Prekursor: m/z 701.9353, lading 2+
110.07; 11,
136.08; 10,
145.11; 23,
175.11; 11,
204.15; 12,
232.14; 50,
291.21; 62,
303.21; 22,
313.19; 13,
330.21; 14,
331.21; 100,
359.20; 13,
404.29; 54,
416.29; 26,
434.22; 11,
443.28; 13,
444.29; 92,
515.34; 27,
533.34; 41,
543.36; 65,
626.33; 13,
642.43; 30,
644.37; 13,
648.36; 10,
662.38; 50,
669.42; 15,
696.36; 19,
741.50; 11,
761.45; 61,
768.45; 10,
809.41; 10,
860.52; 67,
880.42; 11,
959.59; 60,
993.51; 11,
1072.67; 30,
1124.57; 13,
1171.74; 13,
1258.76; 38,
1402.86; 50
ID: (+144.10)-SVIVVVEELK(+144.10) 99%
Mods: an iTRAQ 4-plex tag on the N-terminus and an iTRAQ 4-plex tag on K10 | Molecular formula: C59[13C]6H115N13[15N]2O18 | Calculated monoisotopic mass: 1401.8687 Da | Mass error: -9.0 ppm | Matched intensity: 73% | Bond coverage: 9 of 9 | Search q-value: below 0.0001 | Source protein: Chaperonin GroEL (groEL, B5EN19) | Observed mass: 1401.856 Da | Order not shown by the fragments: none
Ion assignments:
- 145.11: whole tag
- 204.15: a1
- 232.14: b1
- 291.21: y1
- 303.21: a2
- 331.21: b2
- 404.29: y2
- 416.29: a3
- 444.29: b3
- 533.34: y3
- 543.36: b4
- 642.43: b5
- 644.37: y4-18
- 662.38: y4
- 741.50: b6
- 761.45: y5
- 860.52: y6
- 959.59: y7
- 1072.67: y8
- 1171.74: y9

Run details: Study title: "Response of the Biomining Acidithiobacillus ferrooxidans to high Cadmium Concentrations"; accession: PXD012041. Sampled organism(s): Acidithiobacillus ferrooxidans ATCC 53993. Sample conditions: strain: ATCC 53993; material: cells; itraq mix: control (114), adapted to 100 mM CdSO4 (115), 60 min shock in 75 mM CdSO4 (116). The protein sample was treated with trypsin for digestion. Recorded on TripleTOF 5600.